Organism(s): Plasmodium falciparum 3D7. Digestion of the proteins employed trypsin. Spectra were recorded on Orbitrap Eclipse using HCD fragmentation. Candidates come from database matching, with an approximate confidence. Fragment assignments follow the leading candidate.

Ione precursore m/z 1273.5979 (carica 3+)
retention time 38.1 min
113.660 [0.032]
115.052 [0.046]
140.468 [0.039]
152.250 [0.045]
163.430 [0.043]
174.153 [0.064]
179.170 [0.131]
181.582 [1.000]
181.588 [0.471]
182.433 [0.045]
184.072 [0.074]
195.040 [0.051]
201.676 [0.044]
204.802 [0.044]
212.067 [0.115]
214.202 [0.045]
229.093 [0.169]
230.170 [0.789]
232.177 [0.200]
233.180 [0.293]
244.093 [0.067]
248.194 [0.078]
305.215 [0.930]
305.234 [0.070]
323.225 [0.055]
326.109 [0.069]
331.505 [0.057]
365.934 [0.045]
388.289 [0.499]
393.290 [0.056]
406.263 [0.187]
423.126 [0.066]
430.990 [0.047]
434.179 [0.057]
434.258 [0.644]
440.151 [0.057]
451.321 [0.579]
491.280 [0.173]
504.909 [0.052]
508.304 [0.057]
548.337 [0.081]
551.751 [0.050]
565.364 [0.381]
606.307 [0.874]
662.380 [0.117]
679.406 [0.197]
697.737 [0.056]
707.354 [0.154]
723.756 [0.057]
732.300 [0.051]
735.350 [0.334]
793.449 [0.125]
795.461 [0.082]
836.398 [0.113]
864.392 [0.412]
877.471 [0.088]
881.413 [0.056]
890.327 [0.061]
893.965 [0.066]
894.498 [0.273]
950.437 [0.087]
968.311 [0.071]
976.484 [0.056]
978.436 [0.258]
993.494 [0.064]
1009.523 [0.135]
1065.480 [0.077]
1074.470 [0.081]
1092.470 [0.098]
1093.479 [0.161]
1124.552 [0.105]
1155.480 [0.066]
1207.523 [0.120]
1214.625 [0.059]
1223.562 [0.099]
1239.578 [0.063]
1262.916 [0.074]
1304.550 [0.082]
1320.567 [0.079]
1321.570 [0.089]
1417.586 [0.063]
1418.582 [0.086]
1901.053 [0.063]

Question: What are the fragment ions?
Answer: {"451.321": "y1", "565.364": "y2", "679.406": "y3", "793.449": "y4", "894.498": "y5", "1009.523": "y6", "1124.552": "y7", "1239.578": "y8", "434.258": "b1", "491.280": "b2", "606.307": "b3", "735.350": "b4", "864.392": "b5", "978.436": "b6", "1092.470": "b7", "1320.567": "b9", "548.337": "y2-NH3", "662.380": "y3-NH3", "877.471": "y5-NH3", "1074.470": "b7-H2O", "1417.586": "b10-NH3", "406.263": "a1", "707.354": "a4", "836.398": "a5", "950.437": "a6", "229.093": "int(NN)", "244.093": "int(EN)", "305.215": "tag ion", "1321.570": "b9 isotope", "1418.582": "b10-NH3 isotope"}

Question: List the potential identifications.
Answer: (tmtpro)-EGDEENNNNNNNEEINK(tmtpro)DDDTNNNK(tmtpro) - 99%

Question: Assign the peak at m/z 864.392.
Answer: Ion b5 is the peak at m/z 864.392: the first 5 residues (EGDEE), charge 1+.

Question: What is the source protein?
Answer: Endoplasmic reticulum chaperone GRP170 (PF3D7_1344200, C0H5H0), residues 582 to 606.

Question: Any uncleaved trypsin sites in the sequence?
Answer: 1 altogether: after K17.

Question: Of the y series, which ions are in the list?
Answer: y1, y2, y3, y4, y5, y6, y7 and y8.